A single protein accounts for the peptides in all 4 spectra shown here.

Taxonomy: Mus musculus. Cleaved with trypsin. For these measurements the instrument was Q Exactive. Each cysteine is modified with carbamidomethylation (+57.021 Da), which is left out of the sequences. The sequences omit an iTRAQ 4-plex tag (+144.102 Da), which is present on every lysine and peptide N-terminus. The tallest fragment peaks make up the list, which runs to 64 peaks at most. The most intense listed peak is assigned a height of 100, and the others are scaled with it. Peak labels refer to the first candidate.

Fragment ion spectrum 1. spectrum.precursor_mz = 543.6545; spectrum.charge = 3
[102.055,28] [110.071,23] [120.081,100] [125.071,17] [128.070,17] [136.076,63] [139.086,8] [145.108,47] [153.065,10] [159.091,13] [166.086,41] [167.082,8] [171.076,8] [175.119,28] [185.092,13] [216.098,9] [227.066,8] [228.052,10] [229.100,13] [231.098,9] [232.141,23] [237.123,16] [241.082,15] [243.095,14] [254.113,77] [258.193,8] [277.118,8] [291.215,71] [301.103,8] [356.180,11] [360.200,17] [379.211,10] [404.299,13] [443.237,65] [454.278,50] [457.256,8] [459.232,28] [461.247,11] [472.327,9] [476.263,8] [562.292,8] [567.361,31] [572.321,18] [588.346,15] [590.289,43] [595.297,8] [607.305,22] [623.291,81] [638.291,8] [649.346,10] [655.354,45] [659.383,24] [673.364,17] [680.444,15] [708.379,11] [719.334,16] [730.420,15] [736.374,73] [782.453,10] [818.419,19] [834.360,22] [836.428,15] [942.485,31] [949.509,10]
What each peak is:
ion	m/z
y1	291.215
y2	454.278
y3	567.361
y4	680.444
b3	459.232
b4	572.321
b5	673.364
b6	836.428
b7	949.509
b5-H2O	655.354
b6-H2O	818.419
Y immonium	136.076
intact tag	145.108
Suggested sequence: AQDITYLLLYK
How sure: almost certain
Alternative assignments: -

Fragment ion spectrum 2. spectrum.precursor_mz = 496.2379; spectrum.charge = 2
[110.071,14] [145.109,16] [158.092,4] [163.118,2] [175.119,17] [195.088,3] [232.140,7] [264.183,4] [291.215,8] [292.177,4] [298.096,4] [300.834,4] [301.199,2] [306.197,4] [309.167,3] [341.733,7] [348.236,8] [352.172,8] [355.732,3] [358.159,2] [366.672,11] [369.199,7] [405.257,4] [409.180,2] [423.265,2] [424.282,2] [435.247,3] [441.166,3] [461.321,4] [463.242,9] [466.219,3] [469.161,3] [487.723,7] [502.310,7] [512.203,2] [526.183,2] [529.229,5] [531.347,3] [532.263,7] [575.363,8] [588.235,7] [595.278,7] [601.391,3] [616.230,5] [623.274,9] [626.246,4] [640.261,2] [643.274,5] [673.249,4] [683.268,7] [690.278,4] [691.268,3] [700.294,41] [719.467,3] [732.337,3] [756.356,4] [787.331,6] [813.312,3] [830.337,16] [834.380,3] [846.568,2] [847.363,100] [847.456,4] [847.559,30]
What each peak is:
ion	m/z
y1	175.119
y2	232.140
y3	369.199
y4	529.229
y5	643.274
y6	700.294
b1	292.177
b3	463.242
b4	623.274
b6 2+	409.180
y1-NH3	158.092
y3-NH3	352.172
y4-NH3	512.203
y5-NH3	626.246
y6-NH3	683.268
a1	264.183
a3	435.247
a4	595.278
precursor-NH3 2+	487.723
int(GNCH)	469.161
H immonium	110.071
intact tag	145.109
Suggested sequence: FGNCHGR
How sure: almost certain
Alternative assignments: -

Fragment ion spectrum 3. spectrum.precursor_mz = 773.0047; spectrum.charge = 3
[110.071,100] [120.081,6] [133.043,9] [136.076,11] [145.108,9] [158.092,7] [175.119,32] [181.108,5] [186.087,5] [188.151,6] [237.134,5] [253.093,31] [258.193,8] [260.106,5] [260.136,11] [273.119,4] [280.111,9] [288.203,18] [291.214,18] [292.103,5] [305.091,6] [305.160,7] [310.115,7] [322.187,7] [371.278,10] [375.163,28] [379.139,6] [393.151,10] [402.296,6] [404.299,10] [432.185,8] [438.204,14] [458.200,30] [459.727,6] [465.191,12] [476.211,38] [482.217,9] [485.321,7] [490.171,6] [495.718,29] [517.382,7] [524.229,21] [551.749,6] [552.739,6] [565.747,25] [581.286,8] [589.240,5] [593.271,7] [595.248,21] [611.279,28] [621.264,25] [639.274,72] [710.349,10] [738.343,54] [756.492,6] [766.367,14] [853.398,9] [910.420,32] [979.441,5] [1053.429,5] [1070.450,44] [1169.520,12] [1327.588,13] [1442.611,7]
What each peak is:
ion	m/z
y1	175.119
y2	322.187
y3	482.217
y4	581.286
y6	766.367
y7	853.398
y8	910.420
y9	1070.450
y10	1169.520
y12	1327.588
y13	1442.611
b1	260.136
b2	375.163
b3	476.211
b4	639.274
b5	738.343
b6 2+	438.204
b7 2+	495.718
b8 2+	524.229
y1-NH3	158.092
y2-NH3	305.160
y3-NH3	465.191
y9-NH3	1053.429
b3-H2O	458.200
b4-H2O	621.264
b9-H2O 2+	565.747
a4	611.279
a5	710.349
int(GQ)	186.087
int(VH)	237.134
int(HD)	253.093
int(VC)	260.106
int(SGQ)	273.119
int(CGS)	305.091
int(HDG)	310.115
H immonium	110.071
F immonium	120.081
C(cam) immonium	133.043
Y immonium	136.076
intact tag	145.108
Suggested sequence: DDTYVHDGTVCGSGQVCFR
How sure: almost certain
Alternative assignments: -

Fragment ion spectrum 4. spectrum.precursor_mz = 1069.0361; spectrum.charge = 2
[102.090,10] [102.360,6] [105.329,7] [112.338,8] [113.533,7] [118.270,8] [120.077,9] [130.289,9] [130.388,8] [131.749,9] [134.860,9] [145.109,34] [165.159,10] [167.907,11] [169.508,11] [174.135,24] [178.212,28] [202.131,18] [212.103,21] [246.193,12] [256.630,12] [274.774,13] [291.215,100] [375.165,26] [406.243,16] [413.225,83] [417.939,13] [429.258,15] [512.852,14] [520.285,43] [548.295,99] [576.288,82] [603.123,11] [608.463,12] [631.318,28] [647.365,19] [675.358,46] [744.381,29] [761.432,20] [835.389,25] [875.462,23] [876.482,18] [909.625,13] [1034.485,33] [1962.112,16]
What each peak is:
ion	m/z
y1	291.215
y2	406.243
y3	520.285
y5	761.432
b1	202.131
b3	413.225
b4	576.288
b5	675.358
b6	835.389
b8	1034.485
y4-NH3	631.318
a1	174.135
a4	548.295
a5	647.365
int(PN)	212.103
int(PNY)	375.165
intact tag	145.109
Suggested sequence: GPNYVCAQEVNLQNDK
How sure: almost certain
Alternative assignments: -

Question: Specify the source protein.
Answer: A disintegrin and metallopeptidase domain 3 (Adam3, F8VQ03).

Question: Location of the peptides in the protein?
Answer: AQDITYLLLYK (271-281), GPNYVCAQEVNLQNDK (517-532), FGNCHGR (533-539), DDTYVHDGTVCGSGQVCFR (590-608).

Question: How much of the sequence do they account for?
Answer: 53 of 822 residues covered (6%).